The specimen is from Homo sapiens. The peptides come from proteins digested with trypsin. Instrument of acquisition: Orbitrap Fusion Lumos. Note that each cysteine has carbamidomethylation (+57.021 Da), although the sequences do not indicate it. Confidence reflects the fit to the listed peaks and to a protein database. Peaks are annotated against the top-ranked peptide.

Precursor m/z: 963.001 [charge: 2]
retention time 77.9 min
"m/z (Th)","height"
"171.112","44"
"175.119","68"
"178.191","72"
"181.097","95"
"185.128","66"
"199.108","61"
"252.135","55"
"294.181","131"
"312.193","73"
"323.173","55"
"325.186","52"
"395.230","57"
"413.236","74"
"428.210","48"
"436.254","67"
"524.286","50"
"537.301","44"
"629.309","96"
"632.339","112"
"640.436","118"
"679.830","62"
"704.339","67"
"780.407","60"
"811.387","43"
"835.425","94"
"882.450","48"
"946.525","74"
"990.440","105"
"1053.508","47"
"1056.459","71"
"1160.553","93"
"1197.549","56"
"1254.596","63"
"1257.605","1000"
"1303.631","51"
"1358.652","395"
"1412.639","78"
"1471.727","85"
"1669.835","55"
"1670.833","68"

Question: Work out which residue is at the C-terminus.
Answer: Arginine [R].

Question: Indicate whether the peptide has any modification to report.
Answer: No.

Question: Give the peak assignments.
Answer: 171.112 = internal-GL, 175.119 = y(1), 181.097 = internal-PT-18, 185.128 = b(2), 199.108 = internal-PT, 294.181 = internal-PTI-18, 312.193 = internal-PTI, 413.236 = internal-PTIT, 436.254 = b(5)-18, 629.309 = y(11)^2, 632.339 = y(5), 679.830 = y(12)^2, 835.425 = y(15)^2, 990.440 = y(8), 1160.553 = y(10), 1257.605 = y(11), 1358.652 = y(12), 1471.727 = y(13), 1669.835 = y(15), 1670.833 = y(15) 13C

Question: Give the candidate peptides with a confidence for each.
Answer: IAAPTITPGLNEDESLQR (99%)

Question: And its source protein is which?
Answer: Peripheral plasma membrane protein CASK (CASK, O14936), residues 857 to 874.

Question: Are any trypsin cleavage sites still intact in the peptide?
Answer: No.